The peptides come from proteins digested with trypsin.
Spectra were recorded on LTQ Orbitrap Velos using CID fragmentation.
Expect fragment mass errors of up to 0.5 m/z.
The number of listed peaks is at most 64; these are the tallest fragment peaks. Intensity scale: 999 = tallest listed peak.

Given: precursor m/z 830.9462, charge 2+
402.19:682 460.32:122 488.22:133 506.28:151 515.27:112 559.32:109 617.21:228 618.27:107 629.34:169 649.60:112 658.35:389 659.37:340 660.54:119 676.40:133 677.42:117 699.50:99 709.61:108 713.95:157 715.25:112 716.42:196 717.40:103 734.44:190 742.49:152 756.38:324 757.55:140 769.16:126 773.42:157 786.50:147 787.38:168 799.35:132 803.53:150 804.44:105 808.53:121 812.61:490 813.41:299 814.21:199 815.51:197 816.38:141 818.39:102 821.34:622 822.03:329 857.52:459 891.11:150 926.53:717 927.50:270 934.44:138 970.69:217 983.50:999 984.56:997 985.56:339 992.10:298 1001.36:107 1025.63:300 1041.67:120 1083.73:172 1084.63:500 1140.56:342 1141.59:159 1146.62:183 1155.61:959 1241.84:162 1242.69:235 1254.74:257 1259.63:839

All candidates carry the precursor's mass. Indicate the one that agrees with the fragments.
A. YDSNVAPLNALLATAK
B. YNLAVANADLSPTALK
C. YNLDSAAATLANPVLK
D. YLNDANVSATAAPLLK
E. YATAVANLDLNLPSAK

Answer: E
Ion types: b and y; matched: 1 for A, 1 for B, 3 for C, 5 for D and 14 for E.

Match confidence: almost certain
Fragment annotation: 402.19 -> y4 | 488.22 -> b5-H2O | 506.28 -> b5 | 515.27 -> y5 | 559.32 -> b6-H2O | 629.34 -> y6 | 713.95 -> y14++ | 742.49 -> y7 | 786.50 -> b8-H2O | 787.38 -> b8-NH3 | 822.03 -> parent-H2O++ | 857.52 -> y8 | 970.69 -> y9 | 1084.63 -> y10 | 1146.62 -> b11 | 1155.61 -> y11 | 1242.69 -> b12-NH3 | 1254.74 -> y12 | 1259.63 -> b12